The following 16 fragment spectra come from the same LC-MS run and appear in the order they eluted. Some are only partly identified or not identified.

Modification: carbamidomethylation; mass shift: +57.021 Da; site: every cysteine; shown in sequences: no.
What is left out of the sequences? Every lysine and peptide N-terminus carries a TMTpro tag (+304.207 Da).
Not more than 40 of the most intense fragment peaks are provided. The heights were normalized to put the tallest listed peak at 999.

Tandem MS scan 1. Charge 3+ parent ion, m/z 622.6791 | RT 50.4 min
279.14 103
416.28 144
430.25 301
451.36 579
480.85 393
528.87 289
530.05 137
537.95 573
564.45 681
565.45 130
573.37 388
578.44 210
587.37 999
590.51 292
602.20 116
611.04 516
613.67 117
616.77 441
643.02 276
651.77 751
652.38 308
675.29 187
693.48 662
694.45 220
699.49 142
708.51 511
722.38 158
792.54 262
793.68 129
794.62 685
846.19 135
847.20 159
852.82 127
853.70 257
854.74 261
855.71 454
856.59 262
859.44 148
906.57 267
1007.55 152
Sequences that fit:
#1 WCAHTNVELK | firm
Assignments: 430.25 (b4++) | 451.36 (y1) | 480.85 (b5++) | 528.87 (b6-H2O++) | 537.95 (b6++) | 564.45 (y2) | 565.45 (y2 iso1) | 578.44 (b7-H2O++) | 587.37 (b7++) | 616.77 (precursor-H2O+++) | 643.02 (b8-H2O++) | 651.77 (b8++) | 693.48 (y3) | 694.45 (y3 iso1) | 699.49 (b9-H2O++) | 708.51 (b9++) | 722.38 (b3) | 792.54 (y4) | 793.68 (y4 iso1) | 859.44 (b4) | 906.57 (y5) | 1007.55 (y6)

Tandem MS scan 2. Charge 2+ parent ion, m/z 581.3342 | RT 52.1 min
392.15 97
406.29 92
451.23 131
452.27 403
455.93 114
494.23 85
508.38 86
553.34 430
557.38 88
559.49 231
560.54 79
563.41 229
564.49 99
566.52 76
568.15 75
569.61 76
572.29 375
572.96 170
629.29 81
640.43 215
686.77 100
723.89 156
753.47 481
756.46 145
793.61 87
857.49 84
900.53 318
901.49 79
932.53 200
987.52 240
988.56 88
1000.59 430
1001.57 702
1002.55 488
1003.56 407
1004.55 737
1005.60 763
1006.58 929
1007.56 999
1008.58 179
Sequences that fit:
#1 TAYLFSR | good
Assignments: 392.15 (y3-NH3) | 406.29 (b1) | 572.29 (precursor-H2O++) | 640.43 (b3) | 753.47 (b4) | 756.46 (y6) | 900.53 (b5) | 901.49 (b5 iso1) | 987.52 (b6) | 988.56 (b6 iso1)

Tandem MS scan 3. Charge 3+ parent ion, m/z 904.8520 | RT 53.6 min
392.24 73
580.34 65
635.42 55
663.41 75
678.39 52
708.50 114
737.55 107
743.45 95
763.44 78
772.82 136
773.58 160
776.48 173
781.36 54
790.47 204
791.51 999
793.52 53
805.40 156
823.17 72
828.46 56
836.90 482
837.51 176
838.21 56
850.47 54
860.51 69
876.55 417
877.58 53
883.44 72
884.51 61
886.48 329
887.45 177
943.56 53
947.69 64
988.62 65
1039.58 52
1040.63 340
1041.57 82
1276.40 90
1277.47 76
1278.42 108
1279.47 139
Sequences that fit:
#1 KPLPGNAEEQPSLYEK | firm
Assignments: 580.34 (y2) | 708.50 (b8++) | 737.55 (b1) | 743.45 (y3) | 772.82 (b9++) | 836.90 (b10++) | 876.55 (b11-H2O++) | 883.44 (y13++) | 943.56 (y5) | 947.69 (b3) | 988.62 (y15++) | 1040.63 (y6) | 1041.57 (y6 iso1)

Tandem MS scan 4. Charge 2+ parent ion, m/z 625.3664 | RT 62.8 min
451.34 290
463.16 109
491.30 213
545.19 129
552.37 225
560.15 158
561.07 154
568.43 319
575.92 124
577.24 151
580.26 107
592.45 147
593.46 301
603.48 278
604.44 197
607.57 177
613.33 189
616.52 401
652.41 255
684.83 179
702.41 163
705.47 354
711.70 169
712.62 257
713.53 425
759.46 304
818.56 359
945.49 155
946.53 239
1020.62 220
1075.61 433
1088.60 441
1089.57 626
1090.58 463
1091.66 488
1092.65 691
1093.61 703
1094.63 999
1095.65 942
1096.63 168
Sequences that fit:
#1 WTLLQER | firm
Assignments: 491.30 (b1) | 545.19 (y4) | 592.45 (b2) | 616.52 (precursor-H2O++) | 705.47 (b3) | 759.46 (y6) | 818.56 (b4) | 946.53 (b5) | 1075.61 (b6)

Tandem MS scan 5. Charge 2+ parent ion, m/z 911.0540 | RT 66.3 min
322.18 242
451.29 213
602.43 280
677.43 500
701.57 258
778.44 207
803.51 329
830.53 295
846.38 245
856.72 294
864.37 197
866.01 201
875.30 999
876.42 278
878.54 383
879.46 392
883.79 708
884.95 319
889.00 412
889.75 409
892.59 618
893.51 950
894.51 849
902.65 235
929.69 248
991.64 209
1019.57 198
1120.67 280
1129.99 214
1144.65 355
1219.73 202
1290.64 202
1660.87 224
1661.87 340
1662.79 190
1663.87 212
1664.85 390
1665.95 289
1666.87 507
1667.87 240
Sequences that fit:
#1 LLAVEVNTPEK | firm
Assignments: 451.29 (y1) | 602.43 (b3) | 677.43 (y3) | 701.57 (b4) | 778.44 (y4) | 830.53 (b5) | 892.59 (y5) | 929.69 (b6) | 991.64 (y6) | 1120.67 (y7) | 1144.65 (b8) | 1219.73 (y8) | 1290.64 (y9)

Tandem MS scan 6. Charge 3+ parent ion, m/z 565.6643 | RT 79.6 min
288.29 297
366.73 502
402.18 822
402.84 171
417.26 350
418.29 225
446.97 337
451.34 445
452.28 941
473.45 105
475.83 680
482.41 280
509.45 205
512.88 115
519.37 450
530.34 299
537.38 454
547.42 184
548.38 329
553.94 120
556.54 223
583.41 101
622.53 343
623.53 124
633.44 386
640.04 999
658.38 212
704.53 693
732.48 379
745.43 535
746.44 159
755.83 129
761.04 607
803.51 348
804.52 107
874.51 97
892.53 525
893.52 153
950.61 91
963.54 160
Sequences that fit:
#1 SLAGVAFSQLELR | firm
Assignments: 288.29 (y2) | 402.18 (b6++) | 417.26 (y3) | 446.97 (y7++) | 473.45 (y8-H2O++) | 475.83 (b7++) | 482.41 (y8++) | 519.37 (b8++) | 530.34 (y4) | 548.38 (a3) | 583.41 (b9++) | 633.44 (b4) | 640.04 (b10++) | 658.38 (y5) | 704.53 (b11++) | 732.48 (b5) | 745.43 (y6) | 746.44 (y6 iso1) | 761.04 (b12++) | 803.51 (b6) | 804.52 (b6 iso1) | 874.51 (y7-H2O) | 892.53 (y7) | 893.52 (y7 iso1) | 950.61 (b7) | 963.54 (y8)

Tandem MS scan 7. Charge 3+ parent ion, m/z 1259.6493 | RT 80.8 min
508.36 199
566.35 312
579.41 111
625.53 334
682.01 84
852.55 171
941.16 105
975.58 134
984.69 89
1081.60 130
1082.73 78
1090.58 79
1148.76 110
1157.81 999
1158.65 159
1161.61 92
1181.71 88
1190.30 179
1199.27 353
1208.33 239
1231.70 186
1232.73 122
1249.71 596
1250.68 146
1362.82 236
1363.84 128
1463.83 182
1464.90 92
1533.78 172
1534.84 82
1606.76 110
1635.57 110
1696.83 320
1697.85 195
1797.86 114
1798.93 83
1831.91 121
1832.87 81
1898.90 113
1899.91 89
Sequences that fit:
#1 NFPPSQDASGDLYTTSSQLTLPATQCLAGK | firm
Assignments: 508.36 (y2) | 566.35 (b2) | 579.41 (y3) | 625.53 (y9++) | 682.01 (y10++) | 852.55 (y5) | 941.16 (b15-H2O++) | 975.58 (b6) | 984.69 (b16-H2O++) | 1081.60 (y7) | 1082.73 (y7 iso1) | 1090.58 (b7) | 1148.76 (b19-H2O++) | 1157.81 (b19++) | 1161.61 (b8) | 1199.27 (b20-H2O++) | 1208.33 (b20++) | 1231.70 (y9-H2O or b9-NH3) | 1249.71 (y9) | 1250.68 (y9 iso1) | 1362.82 (y10) | 1363.84 (y10 iso1) | 1463.83 (y11) | 1464.90 (y11 iso1) | 1533.78 (b12) | 1534.84 (b12 iso1) | 1606.76 (y28++) | 1635.57 (b28++) | 1696.83 (b13) | 1697.85 (b13 iso1) | 1797.86 (b14) | 1798.93 (b14 iso1) | 1898.90 (b15) | 1899.91 (b15 iso1)

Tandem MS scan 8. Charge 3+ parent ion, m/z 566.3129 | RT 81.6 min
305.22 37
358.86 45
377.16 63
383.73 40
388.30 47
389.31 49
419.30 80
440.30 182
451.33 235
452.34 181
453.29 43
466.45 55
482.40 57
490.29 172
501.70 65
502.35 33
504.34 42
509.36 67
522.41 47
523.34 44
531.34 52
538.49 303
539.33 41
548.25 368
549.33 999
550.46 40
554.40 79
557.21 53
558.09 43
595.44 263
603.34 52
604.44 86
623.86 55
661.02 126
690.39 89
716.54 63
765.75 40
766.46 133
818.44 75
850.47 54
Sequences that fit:
#1 TSCIIQSILDSR | good
Assignments: 377.16 (y3) | 440.30 (b5++) | 466.45 (y8++) | 490.29 (y4) | 504.34 (b6++) | 548.25 (b7++) | 595.44 (b8-H2O++) | 603.34 (y5) | 604.44 (b8++) | 661.02 (b9++) | 690.39 (y6) | 766.46 (b4) | 818.44 (y7)

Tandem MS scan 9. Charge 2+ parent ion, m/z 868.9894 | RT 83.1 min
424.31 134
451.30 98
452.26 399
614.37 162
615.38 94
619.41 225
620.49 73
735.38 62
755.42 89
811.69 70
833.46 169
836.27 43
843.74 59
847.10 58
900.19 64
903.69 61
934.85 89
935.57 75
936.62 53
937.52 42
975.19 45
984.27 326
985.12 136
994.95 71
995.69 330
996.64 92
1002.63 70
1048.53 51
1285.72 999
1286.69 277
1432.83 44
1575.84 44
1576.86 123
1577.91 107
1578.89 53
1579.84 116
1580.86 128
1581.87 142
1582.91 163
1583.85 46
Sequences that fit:
#1 FPGEVTLLCGIAR | good
Assignments: 424.31 (a1) | 452.26 (b1) | 735.38 (b4) | 903.69 (y8) | 935.57 (b6) | 936.62 (b6 iso1) | 1002.63 (y9) | 1048.53 (b7) | 1285.72 (y12) | 1286.69 (y12 iso1)

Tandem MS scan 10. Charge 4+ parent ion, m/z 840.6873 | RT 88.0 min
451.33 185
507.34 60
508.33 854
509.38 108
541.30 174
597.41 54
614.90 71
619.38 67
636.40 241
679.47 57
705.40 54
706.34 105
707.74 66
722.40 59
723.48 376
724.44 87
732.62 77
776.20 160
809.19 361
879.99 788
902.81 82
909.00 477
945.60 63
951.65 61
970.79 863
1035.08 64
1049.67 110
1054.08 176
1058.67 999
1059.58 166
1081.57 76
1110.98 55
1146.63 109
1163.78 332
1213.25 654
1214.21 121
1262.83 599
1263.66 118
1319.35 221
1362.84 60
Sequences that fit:
#1 SAVEYNIFEGMECHGSPLVVISQGK | good
Assignments: 451.33 (y1) | 508.33 (y2) | 509.38 (y2 iso1) | 541.30 (b7++) | 614.90 (b8++) | 619.38 (y3-NH3) | 636.40 (y3) | 679.47 (b9++) | 705.40 (y4-H2O) | 706.34 (y4-NH3) | 723.48 (y4) | 724.44 (y4 iso1) | 909.00 (b13-H2O++) | 1049.67 (b16-H2O++) | 1058.67 (b16++) | 1081.57 (b7) | 1163.78 (b18++) | 1213.25 (b19++) | 1262.83 (b20++) | 1319.35 (b21++) | 1362.84 (b22++)

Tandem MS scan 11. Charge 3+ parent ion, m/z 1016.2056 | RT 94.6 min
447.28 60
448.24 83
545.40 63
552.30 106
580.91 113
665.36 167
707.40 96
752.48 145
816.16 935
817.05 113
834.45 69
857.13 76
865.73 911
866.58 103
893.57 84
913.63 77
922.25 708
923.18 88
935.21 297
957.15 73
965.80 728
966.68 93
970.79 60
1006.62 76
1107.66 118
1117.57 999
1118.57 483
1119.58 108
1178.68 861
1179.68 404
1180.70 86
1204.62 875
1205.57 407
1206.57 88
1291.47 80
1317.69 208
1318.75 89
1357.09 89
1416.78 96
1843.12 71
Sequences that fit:
#1 AAPYWITAPQNLVLSPGEDGTLICR | firm
Assignments: 447.28 (b2) | 448.24 (y3) | 707.40 (b4) | 816.16 (b12++) | 834.45 (y7) | 865.73 (b13++) | 893.57 (b5) | 922.25 (b14++) | 935.21 (y17++) | 965.80 (b15++) | 970.79 (y18++) | 1006.62 (b6) | 1107.66 (b7) | 1117.57 (y10) | 1118.57 (y10 iso1) | 1178.68 (b8) | 1179.68 (b8 iso1) | 1204.62 (y11) | 1205.57 (y11 iso1) | 1317.69 (y12) | 1318.75 (y12 iso1) | 1357.09 (b23++) | 1416.78 (y13) | 1843.12 (b14)

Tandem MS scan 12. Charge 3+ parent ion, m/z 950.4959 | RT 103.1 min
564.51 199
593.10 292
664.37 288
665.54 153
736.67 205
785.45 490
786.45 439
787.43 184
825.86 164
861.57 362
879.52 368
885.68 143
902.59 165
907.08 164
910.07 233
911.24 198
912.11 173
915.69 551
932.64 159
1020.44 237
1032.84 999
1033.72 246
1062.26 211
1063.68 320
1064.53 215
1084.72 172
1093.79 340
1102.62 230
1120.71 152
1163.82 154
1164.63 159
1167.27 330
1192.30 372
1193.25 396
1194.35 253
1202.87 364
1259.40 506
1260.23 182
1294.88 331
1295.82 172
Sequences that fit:
#1 YLYSASIDLNDGNVQDIFALASR | tentative
Assignments: 664.37 (y6) | 665.54 (y6 iso1) | 902.59 (b5) | 915.69 (b14++) | 1020.44 (y9) | 1084.72 (b17-H2O++ or b7-H2O) | 1093.79 (b17++) | 1102.62 (b7) | 1167.27 (b18++) | 1202.87 (b19++) | 1259.40 (b20++) | 1294.88 (b21++)

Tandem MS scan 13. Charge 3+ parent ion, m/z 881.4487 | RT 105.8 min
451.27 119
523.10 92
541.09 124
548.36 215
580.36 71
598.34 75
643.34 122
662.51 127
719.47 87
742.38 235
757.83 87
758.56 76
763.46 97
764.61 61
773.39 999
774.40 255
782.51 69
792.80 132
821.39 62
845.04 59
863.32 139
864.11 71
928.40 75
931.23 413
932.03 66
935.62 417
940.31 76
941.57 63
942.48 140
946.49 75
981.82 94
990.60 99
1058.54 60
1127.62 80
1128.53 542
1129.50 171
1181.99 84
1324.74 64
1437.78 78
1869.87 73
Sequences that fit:
#1 EFFDVWPVLM[Oxidation]GEVPPYSGPR | good
Assignments: 719.47 (b9++) | 757.83 (y14++) | 773.39 (y7) | 774.40 (y7 iso1) | 792.80 (b10++) | 821.39 (b11++) | 935.62 (b13++) | 942.48 (b5) | 1058.54 (y10) | 1128.53 (b6) | 1129.50 (b6 iso1) | 1324.74 (b8) | 1437.78 (b9) | 1869.87 (b13)

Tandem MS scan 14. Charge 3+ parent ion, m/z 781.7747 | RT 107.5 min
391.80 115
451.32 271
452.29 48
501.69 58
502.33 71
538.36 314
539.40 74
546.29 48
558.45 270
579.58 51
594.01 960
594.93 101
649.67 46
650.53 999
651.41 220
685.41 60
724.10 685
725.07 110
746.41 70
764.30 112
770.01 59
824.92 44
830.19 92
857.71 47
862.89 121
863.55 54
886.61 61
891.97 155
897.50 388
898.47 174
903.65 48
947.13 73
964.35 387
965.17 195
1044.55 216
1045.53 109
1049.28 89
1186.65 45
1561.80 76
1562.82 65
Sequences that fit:
#1 GPLTEAELALFDPFSK | firm
Assignments: 391.80 (y4++) | 451.32 (y1) | 452.29 (y1 iso1) | 538.36 (y2) | 539.40 (y2 iso1) | 558.45 (b8++) | 579.58 (y7++) | 594.01 (b9++) | 650.53 (b10++) | 685.41 (y3) | 724.10 (b11++) | 830.19 (b13++) | 886.61 (y13++) | 897.50 (y5) | 898.47 (y5 iso1) | 903.65 (b14++) | 947.13 (b15++) | 1044.55 (y6) | 1045.53 (y6 iso1) | 1186.65 (b9) | 1561.80 (b12) | 1562.82 (b12 iso1)

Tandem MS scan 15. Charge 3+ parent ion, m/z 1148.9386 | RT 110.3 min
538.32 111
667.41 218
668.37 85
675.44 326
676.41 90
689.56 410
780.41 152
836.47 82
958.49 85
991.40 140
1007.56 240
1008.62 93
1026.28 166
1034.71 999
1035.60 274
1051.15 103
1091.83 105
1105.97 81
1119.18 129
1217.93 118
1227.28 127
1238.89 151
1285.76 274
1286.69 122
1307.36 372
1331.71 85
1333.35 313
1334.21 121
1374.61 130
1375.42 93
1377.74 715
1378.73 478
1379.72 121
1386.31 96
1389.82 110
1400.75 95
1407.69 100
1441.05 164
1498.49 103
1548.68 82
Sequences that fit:
#1 EQIPWTLIDFYDNQPCINLIESK | good
Assignments: 538.32 (y2) | 667.41 (y3) | 668.37 (y3 iso1) | 675.44 (b3) | 676.41 (b3 iso1) | 689.56 (y9++) | 780.41 (y4) | 958.49 (b5) | 1007.56 (y6) | 1008.62 (y6 iso1) | 1034.71 (b14++) | 1285.76 (b8) | 1286.69 (b8 iso1) | 1333.35 (b19++) | 1377.74 (y9) | 1378.73 (y9 iso1) | 1389.82 (b20++) | 1400.75 (b9)

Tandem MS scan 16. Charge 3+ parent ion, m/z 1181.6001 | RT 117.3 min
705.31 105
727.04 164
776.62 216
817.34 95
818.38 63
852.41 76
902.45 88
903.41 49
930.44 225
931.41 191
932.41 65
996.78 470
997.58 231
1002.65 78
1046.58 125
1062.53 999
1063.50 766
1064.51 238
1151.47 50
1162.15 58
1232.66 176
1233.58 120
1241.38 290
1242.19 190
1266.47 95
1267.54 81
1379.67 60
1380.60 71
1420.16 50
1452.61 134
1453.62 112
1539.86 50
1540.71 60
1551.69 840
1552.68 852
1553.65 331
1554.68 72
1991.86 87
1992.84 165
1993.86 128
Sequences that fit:
#1 QTSGATTEADWVPLELCFGIPLFSSELNR | good
Assignments: 705.31 (y6) | 727.04 (b11++) | 776.62 (b12++) | 852.41 (y7) | 996.78 (y17++) | 1002.65 (b16++) | 1062.53 (y9) | 1063.50 (y9 iso1) | 1151.47 (b9) | 1232.66 (y11) | 1233.58 (y11 iso1) | 1241.38 (b20++) | 1266.47 (b10) | 1267.54 (b10 iso1) | 1379.67 (y12) | 1420.16 (b23++) | 1452.61 (b11) | 1453.62 (b11 iso1) | 1539.86 (y13) | 1551.69 (b12) | 1552.68 (b12 iso1) | 1991.86 (y17)

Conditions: Taxon: Homo sapiens. Recorded for this sample: material: retina (macular punch inferior to fovea); mixed in multiplex: post-mortem interval 12 h and 18 h, 7 donors; fraction: high pH fraction 30% acetonitrile. Proteins were proteolysed with trypsin. Fragmentation by CID; spectra measured on Orbitrap Eclipse. Fragment tolerance: 0.5 m/z.